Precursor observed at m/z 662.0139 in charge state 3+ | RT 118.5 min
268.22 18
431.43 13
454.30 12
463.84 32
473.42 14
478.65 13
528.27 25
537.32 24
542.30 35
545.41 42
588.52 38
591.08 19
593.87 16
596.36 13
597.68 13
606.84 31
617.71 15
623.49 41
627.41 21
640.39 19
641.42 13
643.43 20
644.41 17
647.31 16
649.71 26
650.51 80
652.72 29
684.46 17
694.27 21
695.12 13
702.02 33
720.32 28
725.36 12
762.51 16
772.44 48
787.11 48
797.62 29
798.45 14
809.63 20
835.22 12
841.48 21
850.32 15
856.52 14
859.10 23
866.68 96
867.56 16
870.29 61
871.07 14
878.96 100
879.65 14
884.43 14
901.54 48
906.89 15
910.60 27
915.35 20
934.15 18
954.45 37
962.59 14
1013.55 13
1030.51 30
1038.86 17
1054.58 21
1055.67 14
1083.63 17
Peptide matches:
#1 VQSLHEFLEENINYLK[Label:13C(6)15N(2)] [99%]
Modified residues: a heavy SILAC label on K16
Monoisotopic mass: 1983.0193 Da
From protein: Putative pyridoxal phosphate-dependent acyltransferase (SAV0550, P60121)
Position in protein: 2-17
Protein's organism: Staphylococcus aureus
Neutral mass: 1983.020 Da
Marked peaks:
268.22 → y2
431.43 → y3
528.27 → y4-NH3
542.30 → b9^2+
545.41 → y4
606.84 → b10^2+
640.39 → y5-H2O
694.27 → b6
720.32 → b12^2+
772.44 → y6
841.48 → b7
859.10 → b14^2+
878.96 → y14^2+
884.43 → y7-NH3
901.54 → y7
915.35 → b15^2+
954.45 → b8
1030.51 → y8
1083.63 → b9

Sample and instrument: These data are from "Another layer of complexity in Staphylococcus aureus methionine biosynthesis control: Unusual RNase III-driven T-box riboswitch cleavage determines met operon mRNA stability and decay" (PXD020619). Biological source: Staphylococcus aureus subsp. aureus str. Newman. Enzyme: trypsin. The fragments were produced by CID. Fragment m/z values are accurate only to about 0.5.